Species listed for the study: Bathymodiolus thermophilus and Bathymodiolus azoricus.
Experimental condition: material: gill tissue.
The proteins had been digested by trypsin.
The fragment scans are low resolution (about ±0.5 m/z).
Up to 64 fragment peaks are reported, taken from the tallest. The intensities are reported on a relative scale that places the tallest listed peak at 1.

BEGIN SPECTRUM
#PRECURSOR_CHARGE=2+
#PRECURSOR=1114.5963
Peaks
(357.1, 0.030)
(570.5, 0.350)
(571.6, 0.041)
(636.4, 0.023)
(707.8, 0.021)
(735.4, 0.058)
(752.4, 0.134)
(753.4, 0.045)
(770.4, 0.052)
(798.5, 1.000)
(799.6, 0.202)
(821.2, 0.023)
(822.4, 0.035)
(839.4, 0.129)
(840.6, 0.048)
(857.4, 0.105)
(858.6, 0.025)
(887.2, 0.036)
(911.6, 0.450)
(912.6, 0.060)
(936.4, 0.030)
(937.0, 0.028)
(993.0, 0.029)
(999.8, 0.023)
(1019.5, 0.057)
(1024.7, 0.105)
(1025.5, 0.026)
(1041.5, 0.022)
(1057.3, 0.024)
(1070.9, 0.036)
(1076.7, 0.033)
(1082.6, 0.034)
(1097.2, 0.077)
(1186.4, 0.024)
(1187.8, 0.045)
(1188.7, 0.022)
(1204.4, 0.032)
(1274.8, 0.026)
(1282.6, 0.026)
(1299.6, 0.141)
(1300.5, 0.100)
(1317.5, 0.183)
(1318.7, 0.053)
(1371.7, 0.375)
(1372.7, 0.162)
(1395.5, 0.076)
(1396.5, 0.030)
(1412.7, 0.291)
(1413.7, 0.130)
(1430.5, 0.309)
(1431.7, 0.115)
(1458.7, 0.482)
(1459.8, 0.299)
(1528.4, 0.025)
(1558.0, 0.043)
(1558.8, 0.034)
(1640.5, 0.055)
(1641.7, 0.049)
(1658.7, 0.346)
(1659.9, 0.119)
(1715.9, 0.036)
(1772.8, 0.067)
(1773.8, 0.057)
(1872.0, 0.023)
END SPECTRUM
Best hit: NEIVGGTVSPSYILPMPGLQR 0.99
Modifications: none
Error: +4.9 ppm
Explained intensity: 82%
Bonds covered: 11 of 20
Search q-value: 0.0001
Precursor neutral mass: 2227.178 Da
Stretches of unproven order: N1-E2, G6-V8, P15-R21
Ions assigned:
  798.5 y7
  911.6 y8 +L
  1024.7 y9 +I
  1274.8 y11 +SY
  1371.7 y12 +P
  1458.7 y13 +S
  1715.9 y16 +GTV
  1772.8 y17 +G
  887.2 y17++
  1872.0 y18 +V
  993.0 y19++ +I
  357.1 b3 +NEI
  770.4 b8
  857.4 b9 +S
  1041.5 b11 +PS
  1204.4 b12 +Y
  1317.5 b13 +I
  1430.5 b14 +L
  752.4 b8-H2O
  839.4 b9-H2O
  1186.4 b12-H2O
  1299.6 b13-H2O
  1412.7 b14-H2O
  570.5 y5 or b6
  1658.7 y15 or b16
  799.6 y7 13C
  912.6 y8 13C
  1025.5 y9 13C
  1300.5 b13-H2O 13C
  1318.7 b13 13C
  1372.7 y12 13C
  1431.7 b14 13C
  1459.8 y13 13C
  1773.8 y17 13C